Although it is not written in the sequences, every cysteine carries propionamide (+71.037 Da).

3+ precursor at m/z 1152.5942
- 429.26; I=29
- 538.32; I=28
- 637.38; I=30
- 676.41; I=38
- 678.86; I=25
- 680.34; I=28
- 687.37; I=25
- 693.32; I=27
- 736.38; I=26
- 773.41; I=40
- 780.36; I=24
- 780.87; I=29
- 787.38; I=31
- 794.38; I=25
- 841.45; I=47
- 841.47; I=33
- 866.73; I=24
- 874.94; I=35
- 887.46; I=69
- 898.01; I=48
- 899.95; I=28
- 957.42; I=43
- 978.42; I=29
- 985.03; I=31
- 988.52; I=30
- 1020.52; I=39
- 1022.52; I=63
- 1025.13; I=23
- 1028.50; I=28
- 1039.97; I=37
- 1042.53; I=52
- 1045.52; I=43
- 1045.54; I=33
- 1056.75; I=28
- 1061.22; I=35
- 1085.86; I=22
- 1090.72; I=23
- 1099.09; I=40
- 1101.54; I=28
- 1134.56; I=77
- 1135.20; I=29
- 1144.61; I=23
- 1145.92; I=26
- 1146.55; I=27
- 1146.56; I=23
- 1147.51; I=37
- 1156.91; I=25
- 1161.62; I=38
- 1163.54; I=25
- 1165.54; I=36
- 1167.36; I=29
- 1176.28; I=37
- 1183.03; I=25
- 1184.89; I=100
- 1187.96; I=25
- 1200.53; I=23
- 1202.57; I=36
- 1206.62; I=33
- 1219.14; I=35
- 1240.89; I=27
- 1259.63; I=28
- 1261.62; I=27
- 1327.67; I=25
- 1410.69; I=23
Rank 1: LALYTACGGVNPQQCLPVLLDVGTNNEELLR 0.90
Modifications: only the fixed ones
Formula: C150H247N41O48S2
Monoisotopic mass: 3454.7589 Da
Share of listed intensity explained: 24%
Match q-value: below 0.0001
From protein: NADP-dependent malic enzyme, mitochondrial (ME3, Q16798)
Position in protein: 209-239
Peak identities:
773.41: y6
841.47: y15²⁺
887.46: y7
898.01: y16²⁺
985.03: y17²⁺
988.52: y8
1020.52: b10
1028.50: y9-NH3
1045.52: y9
1134.56: b11
1144.61: y10
1161.62: y20²⁺
1259.63: y11

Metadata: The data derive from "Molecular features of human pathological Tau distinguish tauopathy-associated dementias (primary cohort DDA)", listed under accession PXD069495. Sample origin: Homo sapiens. Sample conditions: material: cerebral cortex; clinical group: chronic traumatic encephalopathy; extract: sarkosyl-insoluble fraction. Digestion: trypsin. Acquired on timsTOF Pro.